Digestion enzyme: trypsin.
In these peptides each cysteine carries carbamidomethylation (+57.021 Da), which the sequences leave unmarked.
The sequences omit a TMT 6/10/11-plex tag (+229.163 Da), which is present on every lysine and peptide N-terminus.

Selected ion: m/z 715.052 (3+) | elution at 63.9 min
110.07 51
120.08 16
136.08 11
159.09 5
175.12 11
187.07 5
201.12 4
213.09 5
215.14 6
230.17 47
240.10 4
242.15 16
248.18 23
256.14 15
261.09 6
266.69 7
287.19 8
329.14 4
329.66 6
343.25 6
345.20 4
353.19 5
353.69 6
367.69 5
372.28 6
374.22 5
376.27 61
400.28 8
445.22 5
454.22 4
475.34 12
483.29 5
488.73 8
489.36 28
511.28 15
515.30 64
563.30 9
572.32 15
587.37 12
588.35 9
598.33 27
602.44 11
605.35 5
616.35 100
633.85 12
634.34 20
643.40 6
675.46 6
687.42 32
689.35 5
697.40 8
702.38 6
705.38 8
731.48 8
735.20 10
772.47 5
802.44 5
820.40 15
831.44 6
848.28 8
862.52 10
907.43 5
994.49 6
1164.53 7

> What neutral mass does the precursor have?
A neutral mass of 2142.134 Da follows from (m/z − 1.00728) × 3.

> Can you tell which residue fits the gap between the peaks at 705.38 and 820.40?
Subtraction gives 115.02, which matches the residue mass of aspartate (D) (115.03).

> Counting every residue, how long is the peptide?
16 amino acid residues.

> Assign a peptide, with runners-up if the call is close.
TTMAADSSSTVMELLK (99%)

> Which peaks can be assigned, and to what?
376.27: y1 | 230.17: whole tag | 489.36: y2 | 634.34: b4 | 820.40: b6 | 602.44: y3 | 862.52: y5 | 563.30: b3 | 705.38: b5 | 731.48: y4 | 1164.53: b10-18 | 907.43: b7

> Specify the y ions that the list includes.
y1, y2, y3, y4 and y5.

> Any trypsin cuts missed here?
Count: 0.

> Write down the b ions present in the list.
b3, b4, b5, b6 and b7.